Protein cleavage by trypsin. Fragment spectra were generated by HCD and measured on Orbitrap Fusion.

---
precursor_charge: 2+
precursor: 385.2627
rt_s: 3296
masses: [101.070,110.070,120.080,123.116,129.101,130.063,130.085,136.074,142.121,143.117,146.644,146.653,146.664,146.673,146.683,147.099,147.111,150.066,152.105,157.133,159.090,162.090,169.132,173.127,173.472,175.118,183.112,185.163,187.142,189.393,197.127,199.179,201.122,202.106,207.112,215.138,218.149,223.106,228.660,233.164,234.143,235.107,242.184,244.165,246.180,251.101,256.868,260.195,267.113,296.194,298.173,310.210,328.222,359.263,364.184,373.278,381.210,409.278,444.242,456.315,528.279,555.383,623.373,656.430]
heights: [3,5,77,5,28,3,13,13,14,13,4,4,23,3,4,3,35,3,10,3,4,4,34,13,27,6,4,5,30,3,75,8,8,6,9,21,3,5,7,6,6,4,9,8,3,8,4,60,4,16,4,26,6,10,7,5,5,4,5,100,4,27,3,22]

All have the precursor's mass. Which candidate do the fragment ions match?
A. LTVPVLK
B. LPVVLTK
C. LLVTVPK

It's A: LTVPVLK. Match counts for b and y ions: 8 for A, 4 for B and 3 for C.

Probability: 99%
Fragment annotation:
y1-H2O	129.101
y1-NH3	130.085
y1	147.111
internal TV-CO	173.127
internal TV-H2O	183.112
a2	187.142
b2-H2O	197.127
internal TV	201.122
b2	215.138
y4^2	228.660
y2-H2O	242.184
y2	260.195
b3-H2O	296.194
internal TVP	298.173
internal PVL	310.210
y3	359.263
internal VPVL	409.278
y4	456.315
y5	555.383
y6	656.430